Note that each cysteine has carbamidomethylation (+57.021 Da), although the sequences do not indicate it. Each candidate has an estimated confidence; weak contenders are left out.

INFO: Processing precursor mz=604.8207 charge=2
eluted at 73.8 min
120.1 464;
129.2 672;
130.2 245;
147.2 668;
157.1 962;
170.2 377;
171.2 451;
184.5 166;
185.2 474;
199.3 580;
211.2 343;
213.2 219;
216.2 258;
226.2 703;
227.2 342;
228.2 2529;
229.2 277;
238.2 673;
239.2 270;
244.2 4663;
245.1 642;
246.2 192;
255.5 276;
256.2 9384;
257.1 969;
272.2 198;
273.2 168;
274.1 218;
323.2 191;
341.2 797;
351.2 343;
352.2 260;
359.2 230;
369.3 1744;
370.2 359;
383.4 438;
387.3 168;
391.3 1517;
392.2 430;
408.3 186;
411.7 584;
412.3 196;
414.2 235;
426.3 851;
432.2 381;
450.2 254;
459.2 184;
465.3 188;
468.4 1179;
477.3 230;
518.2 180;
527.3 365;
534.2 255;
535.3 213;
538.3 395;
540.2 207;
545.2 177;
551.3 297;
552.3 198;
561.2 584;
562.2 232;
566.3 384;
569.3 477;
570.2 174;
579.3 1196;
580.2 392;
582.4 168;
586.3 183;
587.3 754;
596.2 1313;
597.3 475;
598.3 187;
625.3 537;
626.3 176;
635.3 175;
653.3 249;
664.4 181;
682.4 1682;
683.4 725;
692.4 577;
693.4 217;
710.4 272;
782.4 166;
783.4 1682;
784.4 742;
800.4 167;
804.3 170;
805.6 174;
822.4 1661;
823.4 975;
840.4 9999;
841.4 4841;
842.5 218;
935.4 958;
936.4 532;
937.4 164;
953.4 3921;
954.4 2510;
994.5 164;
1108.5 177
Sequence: [Formyl]-QVIGTGSFFPK
Certainty: good, 90%
Modifications: formylation on the N-terminus; Molecular formula: C57H85N13O16; Error: +2.6 ppm; Bond coverage: 10 of 10; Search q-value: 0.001; Protein match: Four and a half LIM domains protein 1 (FHL1, Q13642); Protein positions: 134-144; Protein's organism: Homo sapiens
Peak identities: 147.2 is y1, 244.2 is y2, 391.3 is y3, 538.3 is y4, 625.3 is y5, 682.4 is y6, 783.4 is y7, 840.4 is y8, 953.4 is y9, 477.3 is y9 2+, 157.1 is b1, 256.2 is b2, 369.3 is b3, 426.3 is b4, 527.3 is b5, 226.2 is y2-H2O, 822.4 is y8-H2O, 935.4 is y9-H2O, 468.4 is y9-H2O 2+, 238.2 is b2-H2O, 351.2 is b3-H2O, 566.3 is b6-H2O, 653.3 is b7-H2O, 228.2 is a2, 341.2 is a3, 120.1 is Imm-F, 370.2 is b3 13C, 626.3 is y5 13C, 683.4 is y6 13C, 784.4 is y7 13C, 841.4 is y8 13C, 954.4 is y9 13C

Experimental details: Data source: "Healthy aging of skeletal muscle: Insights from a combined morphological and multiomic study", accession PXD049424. The sample derives from Homo sapiens. The sample: material: skeletal muscle biopsy; clinical group: healthy (no neuromuscular disorder); extract: whole tissue protein lysate, tryptic digest. The proteins underwent trypsin digestion. The instrument in this experiment was Orbitrap Fusion Lumos; ions were fragmented by HCD. Fragment masses are of low resolution, good to about 0.5 m/z.